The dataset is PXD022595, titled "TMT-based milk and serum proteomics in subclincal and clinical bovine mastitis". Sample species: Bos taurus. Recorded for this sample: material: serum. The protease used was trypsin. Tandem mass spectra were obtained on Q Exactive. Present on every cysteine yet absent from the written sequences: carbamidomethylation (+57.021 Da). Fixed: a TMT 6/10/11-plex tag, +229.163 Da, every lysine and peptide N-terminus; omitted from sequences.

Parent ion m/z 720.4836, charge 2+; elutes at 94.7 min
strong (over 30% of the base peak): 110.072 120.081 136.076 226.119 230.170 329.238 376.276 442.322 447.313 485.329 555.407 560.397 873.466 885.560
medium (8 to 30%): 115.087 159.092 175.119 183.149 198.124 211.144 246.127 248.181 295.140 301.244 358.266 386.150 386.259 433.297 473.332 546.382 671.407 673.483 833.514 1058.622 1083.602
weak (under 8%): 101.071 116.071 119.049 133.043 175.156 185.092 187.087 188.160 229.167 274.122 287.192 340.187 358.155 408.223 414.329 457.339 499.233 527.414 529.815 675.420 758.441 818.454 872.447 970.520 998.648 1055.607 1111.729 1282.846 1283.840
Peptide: VLLPLEIGK
ID confidence: very strong
Other candidates: none
Elemental formula: C63[13C]8H124N12[15N]2O16
Monoisotopic mass: 1438.9529 Da
Mass error: -0.2 ppm
Share of listed intensity explained: 38%
Precursor neutral mass: 1438.953 Da
Order not fixed by the main ion series: P4-L5
Peak assignments: 230.170 [intact tag] | 301.244 [a1] | 329.238 [b1] | 340.187 [internal PLE] | 358.266 [y1-H2O] | 376.276 [y1] | 414.329 [a2] | 433.297 [y2] | 442.322 [b2] | 527.414 [a3] | 546.382 [y3] | 555.407 [b3] | 675.420 [y4] | 885.560 [y6] | 998.648 [y7] | 1111.729 [y8]